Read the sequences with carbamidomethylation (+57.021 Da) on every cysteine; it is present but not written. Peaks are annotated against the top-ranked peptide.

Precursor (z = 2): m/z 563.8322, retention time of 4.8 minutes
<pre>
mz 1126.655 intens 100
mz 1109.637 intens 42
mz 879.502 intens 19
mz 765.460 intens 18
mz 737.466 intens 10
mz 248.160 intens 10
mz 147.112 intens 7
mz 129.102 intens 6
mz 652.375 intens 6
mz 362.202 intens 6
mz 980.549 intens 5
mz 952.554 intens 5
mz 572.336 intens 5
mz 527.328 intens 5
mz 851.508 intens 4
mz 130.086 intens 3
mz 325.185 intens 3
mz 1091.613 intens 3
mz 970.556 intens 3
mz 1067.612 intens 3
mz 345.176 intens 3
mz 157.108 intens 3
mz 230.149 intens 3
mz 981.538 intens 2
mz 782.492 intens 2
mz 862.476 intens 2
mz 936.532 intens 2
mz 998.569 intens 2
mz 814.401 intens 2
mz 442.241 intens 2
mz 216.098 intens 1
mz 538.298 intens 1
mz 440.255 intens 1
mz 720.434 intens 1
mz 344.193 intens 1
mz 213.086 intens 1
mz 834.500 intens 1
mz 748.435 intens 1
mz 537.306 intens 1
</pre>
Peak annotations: {"y1 +K": 147.112, "y2 +T": 248.160, "y3 +N": 362.202, "y5 +PL": 572.336, "y9": 970.556, "b4": 442.241, "b6 +LP": 652.375, "b7 +L": 765.460, "b8 +N": 879.502, "b8^2+": 440.255, "b9 +T": 980.549, "y1-H2O": 129.102, "y1-NH3": 130.086, "y2-H2O": 230.149, "y3-H2O": 344.193, "y3-NH3": 345.176, "b5-NH3": 538.298, "b7-NH3": 748.435, "b8-NH3": 862.476, "a7": 737.466, "a8": 851.508, "a9": 952.554, "precursor": 1126.655, "int PLN": 325.185}
Call: RPTSLPLNTK
Conf.: near certain
Other candidates: none in contention
Modifications: none | Formula: C49H87N15O15 | Monoisotopic mass: 1125.6506 Da | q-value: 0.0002 | Order taken from the database: P2-S4

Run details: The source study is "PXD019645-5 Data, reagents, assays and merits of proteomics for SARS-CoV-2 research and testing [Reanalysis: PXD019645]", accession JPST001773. Digestion of the proteins employed trypsin. Spectra were acquired on Orbitrap Fusion Lumos.